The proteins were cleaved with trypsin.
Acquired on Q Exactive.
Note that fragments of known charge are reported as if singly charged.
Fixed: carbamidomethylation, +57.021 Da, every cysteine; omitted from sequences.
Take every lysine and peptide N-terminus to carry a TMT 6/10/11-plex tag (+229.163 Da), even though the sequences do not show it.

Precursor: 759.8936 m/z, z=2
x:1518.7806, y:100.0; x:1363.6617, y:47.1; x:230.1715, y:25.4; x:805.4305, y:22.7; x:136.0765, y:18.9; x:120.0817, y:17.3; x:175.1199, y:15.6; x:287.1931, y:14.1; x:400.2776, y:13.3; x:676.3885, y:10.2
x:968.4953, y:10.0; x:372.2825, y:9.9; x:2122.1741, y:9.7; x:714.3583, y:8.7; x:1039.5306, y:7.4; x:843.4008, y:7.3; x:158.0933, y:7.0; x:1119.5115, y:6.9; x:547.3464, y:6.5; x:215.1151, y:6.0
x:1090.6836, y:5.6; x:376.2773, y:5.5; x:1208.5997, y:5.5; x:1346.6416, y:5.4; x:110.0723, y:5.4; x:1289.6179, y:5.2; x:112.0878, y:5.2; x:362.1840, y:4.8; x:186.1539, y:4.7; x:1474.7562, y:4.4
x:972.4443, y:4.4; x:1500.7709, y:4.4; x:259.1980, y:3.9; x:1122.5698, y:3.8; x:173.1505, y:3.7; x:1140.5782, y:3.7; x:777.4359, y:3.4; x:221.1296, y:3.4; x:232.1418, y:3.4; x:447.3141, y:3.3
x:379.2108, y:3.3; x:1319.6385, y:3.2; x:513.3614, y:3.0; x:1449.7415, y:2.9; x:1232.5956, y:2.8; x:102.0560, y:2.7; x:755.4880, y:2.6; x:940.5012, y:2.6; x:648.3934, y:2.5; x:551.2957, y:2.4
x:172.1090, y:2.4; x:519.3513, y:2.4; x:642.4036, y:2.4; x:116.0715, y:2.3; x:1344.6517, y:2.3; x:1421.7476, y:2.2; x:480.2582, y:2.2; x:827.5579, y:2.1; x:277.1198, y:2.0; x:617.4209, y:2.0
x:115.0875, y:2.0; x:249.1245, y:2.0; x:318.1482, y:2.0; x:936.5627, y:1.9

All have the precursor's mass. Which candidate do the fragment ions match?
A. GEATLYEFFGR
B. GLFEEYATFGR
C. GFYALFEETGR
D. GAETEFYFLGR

Answer B: GLFEEYATFGR. In terms of matched b and y ions, the counts are 7 for A, 18 for B, 5 for C and 5 for D.

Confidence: 0.99
Fragment matches: precursor at 1518.7806; intact tag at 230.1715; b5 at 805.4305; imm. Y at 136.0765; imm. F at 120.0817; y1 at 175.1199; b1 at 287.1931; b2 at 400.2776; b4 at 676.3885; b6 at 968.4953; a2 at 372.2825; y6 at 714.3583; b7 at 1039.5306; y7 at 843.4008; y1-NH3 at 158.0933; y9 at 1119.5115; b3 at 547.3464; y2-NH3 at 215.1151; imm. R-NH3 at 112.0878; y3-NH3 at 362.1840; y8 at 972.4443; a1 at 259.1980; b8-H2O at 1122.5698; b8 at 1140.5782; a5 at 777.4359; int TF-CO at 221.1296; y2 at 232.1418; y3 at 379.2108; y10 at 1232.5956; imm. E at 102.0560; a6 at 940.5012; a4 at 648.3934; y5 at 551.2957; a3 at 519.3513; y4 at 480.2582; int FE at 277.1198; int TF at 249.1245